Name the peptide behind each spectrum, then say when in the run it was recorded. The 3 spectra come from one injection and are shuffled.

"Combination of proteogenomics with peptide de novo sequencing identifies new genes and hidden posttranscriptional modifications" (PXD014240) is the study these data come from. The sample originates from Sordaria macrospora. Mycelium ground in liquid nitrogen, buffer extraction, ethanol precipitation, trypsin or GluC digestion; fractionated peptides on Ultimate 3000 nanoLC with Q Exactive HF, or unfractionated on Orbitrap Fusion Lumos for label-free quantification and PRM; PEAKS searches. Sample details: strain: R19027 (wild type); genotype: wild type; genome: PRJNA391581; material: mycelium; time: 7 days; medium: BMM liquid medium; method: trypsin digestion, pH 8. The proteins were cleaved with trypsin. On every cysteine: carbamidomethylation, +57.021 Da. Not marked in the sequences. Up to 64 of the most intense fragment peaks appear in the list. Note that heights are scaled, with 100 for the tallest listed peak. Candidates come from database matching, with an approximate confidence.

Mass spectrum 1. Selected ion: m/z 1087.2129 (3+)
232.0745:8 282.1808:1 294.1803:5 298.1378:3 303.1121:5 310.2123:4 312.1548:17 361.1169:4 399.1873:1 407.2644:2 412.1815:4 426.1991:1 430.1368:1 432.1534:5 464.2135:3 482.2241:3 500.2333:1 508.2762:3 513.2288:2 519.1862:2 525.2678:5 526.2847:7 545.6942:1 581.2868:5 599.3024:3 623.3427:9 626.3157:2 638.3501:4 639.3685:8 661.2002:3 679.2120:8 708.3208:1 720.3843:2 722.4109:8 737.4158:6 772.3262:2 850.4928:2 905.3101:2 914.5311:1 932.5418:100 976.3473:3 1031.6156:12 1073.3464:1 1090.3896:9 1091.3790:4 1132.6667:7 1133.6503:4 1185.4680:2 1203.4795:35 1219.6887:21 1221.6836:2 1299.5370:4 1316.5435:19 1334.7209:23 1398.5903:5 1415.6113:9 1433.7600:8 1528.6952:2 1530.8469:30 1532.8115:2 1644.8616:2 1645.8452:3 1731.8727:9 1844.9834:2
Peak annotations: 232.0745 = b2, 294.1803 = y2, 298.1378 = internal PEA, 303.1121 = b3, 310.2123 = internal VPI, 312.1548 = internal PVN(deam), 361.1169 = internal CAE, 399.1873 = internal PVN(deam)S, 407.2644 = y3, 412.1815 = internal PEAN, 426.1991 = internal NPVN(deam), 432.1534 = b4, 500.2333 = internal PVN(deam)ST, 519.1862 = b5, 525.2678 = internal PEANI, 526.2847 = internal PIVSE, 599.3024 = internal PVN(deam)STV, 623.3427 = y5, 638.3501 = internal PEANIL, 639.3685 = internal PIVSEI, 661.2002 = b6-H2O, 679.2120 = b6, 722.4109 = y6, 905.3101 = b8, 914.5311 = y8-H2O, 932.5418 = y8, 976.3473 = b9, 1031.6156 = y9, 1073.3464 = b10-NH3, 1090.3896 = b10, 1132.6667 = y10, 1133.6503 = y21-H2O 2+, 1185.4680 = b11-H2O, 1203.4795 = b11, 1219.6887 = y11, 1299.5370 = b12-NH3, 1316.5435 = b12, 1334.7209 = y12, 1398.5903 = b13-NH3, 1415.6113 = b13, 1433.7600 = y13, 1528.6952 = b14, 1530.8469 = y14, 1644.8616 = y15, 1844.9834 = y17
First choice: ACAESCPEANILVISNPVN(deam)STVPIVSEIFK (99%)
Eluted at 113.0 min

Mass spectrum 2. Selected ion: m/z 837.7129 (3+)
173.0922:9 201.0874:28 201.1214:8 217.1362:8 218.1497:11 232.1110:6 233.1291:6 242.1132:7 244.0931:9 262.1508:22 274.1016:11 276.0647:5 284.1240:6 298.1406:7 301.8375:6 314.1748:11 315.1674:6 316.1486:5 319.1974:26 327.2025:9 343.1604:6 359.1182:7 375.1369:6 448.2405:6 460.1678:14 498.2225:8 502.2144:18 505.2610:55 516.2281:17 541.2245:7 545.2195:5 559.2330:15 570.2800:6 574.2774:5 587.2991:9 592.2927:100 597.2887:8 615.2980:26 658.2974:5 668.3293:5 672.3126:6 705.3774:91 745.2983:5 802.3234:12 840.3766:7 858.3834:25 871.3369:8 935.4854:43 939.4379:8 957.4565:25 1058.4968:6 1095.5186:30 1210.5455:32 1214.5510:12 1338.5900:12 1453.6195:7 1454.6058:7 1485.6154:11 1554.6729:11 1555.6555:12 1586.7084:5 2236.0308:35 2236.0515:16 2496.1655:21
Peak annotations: 173.0922 = a2, 201.0874 = b2, 201.1214 = y2-NH3, 218.1497 = y2, 244.0931 = internal GN(deam)A, 274.1016 = internal TDG, 276.0647 = internal DC, 298.1406 = internal ISD-H2O, 314.1748 = b3, 316.1486 = internal ISD, 319.1974 = y3, 343.1604 = internal VGN(deam)A, 359.1182 = internal DGAD, 448.2405 = y4, 498.2225 = b5-H2O, 505.2610 = y5, 516.2281 = b5, 574.2774 = y6-H2O, 587.2991 = a6, 592.2927 = y6, 597.2887 = b6-H2O, 615.2980 = b6, 672.3126 = b7, 705.3774 = y7, 840.3766 = b9-H2O, 858.3834 = b9, 935.4854 = y9, 939.4379 = b10-H2O, 957.4565 = b10, 1058.4968 = b11, 1095.5186 = y10, 1210.5455 = y11, 1338.5900 = y13, 1453.6195 = y14, 1554.6729 = y15
First choice: AEISDVGN(deam)AVTDGADCVMLSGETAK (95%)
Eluted at 62.3 min

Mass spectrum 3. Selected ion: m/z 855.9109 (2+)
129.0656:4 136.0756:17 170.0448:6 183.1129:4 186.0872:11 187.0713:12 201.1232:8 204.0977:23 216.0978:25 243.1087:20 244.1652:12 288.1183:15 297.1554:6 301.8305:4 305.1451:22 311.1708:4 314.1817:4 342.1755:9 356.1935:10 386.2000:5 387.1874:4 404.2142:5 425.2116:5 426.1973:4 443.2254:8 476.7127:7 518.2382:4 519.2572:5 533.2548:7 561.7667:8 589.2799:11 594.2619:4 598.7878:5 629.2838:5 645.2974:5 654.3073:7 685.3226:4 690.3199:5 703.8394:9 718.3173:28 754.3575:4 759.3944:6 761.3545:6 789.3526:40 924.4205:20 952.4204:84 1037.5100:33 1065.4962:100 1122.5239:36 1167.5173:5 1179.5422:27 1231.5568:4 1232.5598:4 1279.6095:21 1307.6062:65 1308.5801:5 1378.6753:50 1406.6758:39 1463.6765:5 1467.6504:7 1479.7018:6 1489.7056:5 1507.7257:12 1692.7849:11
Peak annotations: 136.0756 = Imm-Y, 183.1129 = internal VT-H2O, 186.0872 = y2-H2O, 187.0713 = y2-NH3, 201.1232 = internal VT, 204.0977 = y2, 216.0978 = internal TN, 243.1087 = internal GGQ, 288.1183 = y3-NH3, 305.1451 = y3, 342.1755 = internal GGQV, 356.1935 = internal LGGQ, 386.2000 = y4-H2O, 387.1874 = y4-NH3, 404.2142 = y4, 443.2254 = internal QVTN, 476.7127 = b8 2+, 518.2382 = b4, 533.2548 = b9 2+, 561.7667 = b10 2+, 589.2799 = b5, 629.2838 = y7-NH3, 645.2974 = b12-H2O 2+, 654.3073 = b12 2+, 690.3199 = a6, 703.8394 = b13 2+, 718.3173 = b6, 754.3575 = b14 2+, 759.3944 = y8, 789.3526 = b7, 924.4205 = a8, 952.4204 = b8, 1037.5100 = a9, 1065.4962 = b9, 1122.5239 = b10, 1179.5422 = b11, 1279.6095 = a12, 1307.6062 = b12, 1378.6753 = a13, 1406.6758 = b13, 1489.7056 = b14-H2O, 1507.7257 = b14
First choice: MRETAEAYLGGQVTNA (99%)
Eluted at 41.6 min